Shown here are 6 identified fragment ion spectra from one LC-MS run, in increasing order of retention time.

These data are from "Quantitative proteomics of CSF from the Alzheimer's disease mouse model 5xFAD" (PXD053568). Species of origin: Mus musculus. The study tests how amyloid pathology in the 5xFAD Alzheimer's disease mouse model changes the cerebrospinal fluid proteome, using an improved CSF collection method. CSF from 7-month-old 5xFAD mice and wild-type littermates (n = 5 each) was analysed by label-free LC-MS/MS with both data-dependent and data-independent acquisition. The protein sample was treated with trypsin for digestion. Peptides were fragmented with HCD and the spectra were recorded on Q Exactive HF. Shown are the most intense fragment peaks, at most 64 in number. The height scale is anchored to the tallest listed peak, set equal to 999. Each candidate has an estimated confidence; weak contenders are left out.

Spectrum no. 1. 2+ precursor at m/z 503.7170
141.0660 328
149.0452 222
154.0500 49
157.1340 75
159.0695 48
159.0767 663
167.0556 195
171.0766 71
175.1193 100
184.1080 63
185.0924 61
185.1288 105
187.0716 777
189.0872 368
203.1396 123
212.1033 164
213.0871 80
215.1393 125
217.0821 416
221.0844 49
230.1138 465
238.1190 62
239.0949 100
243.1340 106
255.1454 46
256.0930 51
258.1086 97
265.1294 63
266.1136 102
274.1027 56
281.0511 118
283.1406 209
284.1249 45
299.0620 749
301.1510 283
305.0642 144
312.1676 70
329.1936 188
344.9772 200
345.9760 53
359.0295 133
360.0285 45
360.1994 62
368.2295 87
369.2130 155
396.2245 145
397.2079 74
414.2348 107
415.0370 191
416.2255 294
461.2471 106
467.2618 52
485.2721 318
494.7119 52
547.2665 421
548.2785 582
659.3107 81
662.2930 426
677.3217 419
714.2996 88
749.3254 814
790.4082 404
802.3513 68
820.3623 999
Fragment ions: a(2) at 159.08 | y(1) at 175.12 | b(2) at 187.07 | a(3) at 230.11 | y(2)-17 at 255.15 | internal ASD-18 at 256.09 | b(3) at 258.11 | y(5)-18^2+ at 265.13 | internal ASD at 274.10 | y(3)-17 at 312.17 | y(3) at 329.19 | y(4) at 416.23 | precursor-18^2+ at 494.71 | y(5) at 547.27 | y(6) at 662.29 | y(7) at 749.33 | y(8)-18 at 802.35 | y(8) at 820.36
Possible peptides:
1) GEASDMSGPR	0.99
Protein match: Sodium/potassium/calcium exchanger 2 (Slc24a2, Q8BUN9); Organism: Mus musculus

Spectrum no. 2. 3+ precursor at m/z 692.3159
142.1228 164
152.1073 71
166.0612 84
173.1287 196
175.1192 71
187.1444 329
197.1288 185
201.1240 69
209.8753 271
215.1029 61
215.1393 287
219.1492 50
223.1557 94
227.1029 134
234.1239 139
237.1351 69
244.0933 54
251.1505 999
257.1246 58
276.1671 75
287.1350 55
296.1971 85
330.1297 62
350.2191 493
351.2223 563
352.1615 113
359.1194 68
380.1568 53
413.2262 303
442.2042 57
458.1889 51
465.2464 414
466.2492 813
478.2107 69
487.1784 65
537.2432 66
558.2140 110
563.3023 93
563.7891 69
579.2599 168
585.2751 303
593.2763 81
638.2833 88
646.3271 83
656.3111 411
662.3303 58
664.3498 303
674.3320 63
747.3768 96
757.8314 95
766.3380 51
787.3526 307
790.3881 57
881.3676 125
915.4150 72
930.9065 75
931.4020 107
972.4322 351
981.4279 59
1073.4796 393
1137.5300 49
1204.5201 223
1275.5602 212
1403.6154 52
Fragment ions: y(1) at 175.12 | a(2) at 187.14 | b(2)-18 at 197.13 | b(2) at 215.14 | internal AGD at 244.09 | y(2) at 276.17 | internal TGQ at 287.14 | b(3)-18 at 296.20 | internal VDD at 330.13 | internal DDQ at 359.12 | y(3) at 413.23 | internal VDDQ at 458.19 | y(9)-17^2+ at 478.21 | internal DDQQ at 487.18 | y(10)^2+ at 537.24 | y(5) at 585.28 | y(12)^2+ at 638.28 | y(6) at 656.31 | y(14)-17^2+ at 757.83 | y(14)^2+ at 766.34 | y(7) at 787.35 | y(16)^2+ at 881.37 | y(8) at 915.42 | y(17)^2+ at 930.91 | y(17)^2+ 13C at 931.40 | y(9) at 972.43 | y(18)^2+ at 981.43 | y(10) at 1073.48 | y(11) at 1204.52 | y(12) at 1275.56 | y(13) at 1403.62
Possible peptides:
1) LTVDDQQAMTGQMAGDHTR	0.99
Protein match: Neurexin-1 (Nrxn1, Q9CS84); Organism: Mus musculus

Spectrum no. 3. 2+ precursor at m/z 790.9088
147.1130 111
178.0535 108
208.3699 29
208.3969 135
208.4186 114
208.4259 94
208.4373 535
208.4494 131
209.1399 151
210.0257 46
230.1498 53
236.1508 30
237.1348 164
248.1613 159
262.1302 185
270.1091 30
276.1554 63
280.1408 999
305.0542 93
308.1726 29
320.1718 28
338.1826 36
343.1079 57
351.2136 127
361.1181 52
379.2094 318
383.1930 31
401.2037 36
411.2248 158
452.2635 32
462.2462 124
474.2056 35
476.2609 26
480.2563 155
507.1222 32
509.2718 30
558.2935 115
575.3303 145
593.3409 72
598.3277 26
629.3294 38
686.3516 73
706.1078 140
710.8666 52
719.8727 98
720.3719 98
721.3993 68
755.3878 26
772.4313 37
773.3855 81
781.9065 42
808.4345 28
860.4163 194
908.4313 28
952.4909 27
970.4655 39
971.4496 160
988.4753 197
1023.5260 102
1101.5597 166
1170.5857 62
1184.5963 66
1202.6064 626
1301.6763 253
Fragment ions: y(1) at 147.11 | internal HV-28 at 209.14 | y(2)-18 at 230.15 | internal HV at 237.13 | y(2) at 248.16 | b(3)-18 at 262.13 | b(3) at 280.14 | internal AHV at 308.17 | internal HVT-18 at 320.17 | internal HVT at 338.18 | a(4) at 351.21 | b(4) at 379.21 | y(3) at 411.22 | a(5) at 452.26 | b(5)-18 at 462.25 | b(5) at 480.26 | y(4) at 558.29 | b(6)-18 at 575.33 | b(6) at 593.34 | y(5) at 629.33 | y(6) at 686.35 | y(13)-18^2+ at 710.87 | y(13)^2+ at 719.87 | y(13)^2+ 13C at 720.37 | b(7) at 721.40 | y(14)^2+ at 755.39 | y(7) at 773.39 | precursor-18^2+ at 781.91 | b(8) at 808.43 | y(8) at 860.42 | b(10) at 952.49 | y(9)-18 at 970.47 | y(9)-17 at 971.45 | y(9) at 988.48 | b(11) at 1023.53 | y(10) at 1101.56 | b(12) at 1170.59 | y(11)-18 at 1184.60 | y(11) at 1202.61 | y(12) at 1301.68
Possible peptides:
1) AAHVTIQSSGAFYTK	0.99
Protein match: Alpha-2-macroglobulin-P (A2m, Q6GQT1); Organism: Mus musculus

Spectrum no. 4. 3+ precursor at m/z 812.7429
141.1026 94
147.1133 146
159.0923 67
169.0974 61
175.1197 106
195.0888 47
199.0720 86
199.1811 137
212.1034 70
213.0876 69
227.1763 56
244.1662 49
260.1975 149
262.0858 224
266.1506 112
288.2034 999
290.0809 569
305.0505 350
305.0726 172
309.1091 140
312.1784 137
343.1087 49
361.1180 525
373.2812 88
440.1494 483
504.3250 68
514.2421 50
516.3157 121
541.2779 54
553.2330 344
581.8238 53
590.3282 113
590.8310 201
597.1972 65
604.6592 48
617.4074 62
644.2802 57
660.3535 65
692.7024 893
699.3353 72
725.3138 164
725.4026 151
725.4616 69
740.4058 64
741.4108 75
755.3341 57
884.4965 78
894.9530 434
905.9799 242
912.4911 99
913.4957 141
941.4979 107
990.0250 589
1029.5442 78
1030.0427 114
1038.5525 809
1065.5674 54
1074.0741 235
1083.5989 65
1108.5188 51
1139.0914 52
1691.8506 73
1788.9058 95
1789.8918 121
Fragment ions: internal AP-28 at 141.10 | internal AP at 169.10 | y(1) at 175.12 | internal LL-28 at 199.18 | internal PN at 212.10 | internal PD at 213.09 | internal LL at 227.18 | a(2) at 262.09 | internal APP at 266.15 | y(2) at 288.20 | b(2) at 290.08 | b(3)-18 at 343.11 | b(3) at 361.12 | y(4) at 516.32 | internal PPAPNL at 590.33 | y(18)^3+ at 692.70 | y(7) at 884.50 | y(15)^2+ at 905.98 | y(16)^2+ at 941.50 | y(17)^2+ at 990.03 | y(18)-18^2+ at 1029.54 | y(18)-17^2+ at 1030.04 | y(18)^2+ at 1038.55 | y(19)^2+ at 1074.07
Possible peptides:
1) C[Carbamidomethyl]EAPPAPNLLLTC[Carbamidomethyl]DRPDLDLR	0.90
Protein match: Ephrin-B3 (Efnb3, O35393); Organism: Mus musculus

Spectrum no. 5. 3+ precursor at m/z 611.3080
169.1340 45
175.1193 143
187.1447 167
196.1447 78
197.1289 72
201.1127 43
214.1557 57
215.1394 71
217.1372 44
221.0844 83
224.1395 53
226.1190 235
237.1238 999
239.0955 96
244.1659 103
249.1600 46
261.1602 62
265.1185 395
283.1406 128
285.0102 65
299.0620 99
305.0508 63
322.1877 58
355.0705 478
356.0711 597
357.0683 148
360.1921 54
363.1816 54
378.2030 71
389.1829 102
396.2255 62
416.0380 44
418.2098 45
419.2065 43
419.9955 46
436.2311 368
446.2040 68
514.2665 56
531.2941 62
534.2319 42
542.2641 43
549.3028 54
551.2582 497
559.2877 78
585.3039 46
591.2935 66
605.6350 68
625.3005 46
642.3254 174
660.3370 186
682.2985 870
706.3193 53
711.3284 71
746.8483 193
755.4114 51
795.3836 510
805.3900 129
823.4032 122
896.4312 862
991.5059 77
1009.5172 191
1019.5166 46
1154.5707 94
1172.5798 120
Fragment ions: y(1) at 175.12 | internal LT-28 at 187.14 | internal LT-18 at 197.13 | internal LT at 215.14 | internal PQ at 226.12 | a(2) at 237.12 | b(2) at 265.12 | internal GPQ at 283.14 | y(2) at 322.19 | b(3)-18 at 360.19 | b(3) at 378.20 | internal PQY at 389.18 | internal LGPQ at 396.23 | y(3)-17 at 419.21 | y(3) at 436.23 | internal GPQY at 446.20 | b(5)-18 at 514.27 | y(4)-17 at 534.23 | y(4) at 551.26 | precursor-17^3+ at 605.64 | b(6)-18 at 642.33 | b(6) at 660.34 | y(5) at 682.30 | y(6) at 795.38 | b(7)-18 at 805.39 | b(7) at 823.40 | y(7) at 896.43 | y(8)-18 at 991.51 | y(8) at 1009.52 | b(9)-18 at 1019.52 | y(9)-18 at 1154.57 | y(9) at 1172.58
Possible peptides:
1) TYLGPQYLTLMDNFR	0.99
Protein match: Inhibitor of carbonic anhydrase (Inhca, Q9DBD0); Organism: Mus musculus

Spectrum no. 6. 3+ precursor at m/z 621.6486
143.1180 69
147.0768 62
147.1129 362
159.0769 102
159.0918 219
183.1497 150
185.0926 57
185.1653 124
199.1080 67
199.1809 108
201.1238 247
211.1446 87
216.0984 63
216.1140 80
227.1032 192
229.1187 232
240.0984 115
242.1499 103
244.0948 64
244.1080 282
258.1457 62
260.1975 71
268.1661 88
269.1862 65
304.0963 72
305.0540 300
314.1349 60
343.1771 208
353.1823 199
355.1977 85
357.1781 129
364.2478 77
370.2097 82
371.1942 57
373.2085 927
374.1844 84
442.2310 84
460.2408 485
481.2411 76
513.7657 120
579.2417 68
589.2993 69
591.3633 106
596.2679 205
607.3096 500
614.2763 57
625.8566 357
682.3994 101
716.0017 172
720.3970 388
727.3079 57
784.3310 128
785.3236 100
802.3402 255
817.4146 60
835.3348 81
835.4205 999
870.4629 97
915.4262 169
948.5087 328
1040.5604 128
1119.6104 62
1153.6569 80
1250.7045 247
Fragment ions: y(1) at 147.11 | internal SP at 185.09 | internal PE-28 at 199.11 | internal ID-28 at 201.12 | internal QD-28 at 216.10 | internal PE at 227.10 | internal ID at 229.12 | b(2)-18 at 240.10 | internal QL at 242.15 | internal QD at 244.09 | y(2)-18 at 258.15 | internal DMG at 304.10 | internal SPE at 314.13 | b(3)-18 at 353.18 | y(3)-18 at 355.20 | internal LQD at 357.18 | internal QLQ at 370.21 | b(3) at 371.19 | y(3) at 373.21 | y(4)-18 at 442.23 | y(4) at 460.24 | b(4)-18 at 481.24 | y(5)-18 at 589.30 | b(5)-18 at 596.27 | y(5) at 607.31 | b(5) at 614.28 | y(6) at 720.40 | b(6)-18 at 727.31 | b(7)-18 at 784.33 | b(7) at 802.34 | y(7)-18 at 817.41 | y(7) at 835.42 | b(8) at 915.43 | y(8) at 948.51
Possible peptides:
1) EQLQDMGLIDLFSPEK	0.99
Protein match: Antithrombin-III (Serpinc1, P32261); Organism: Mus musculus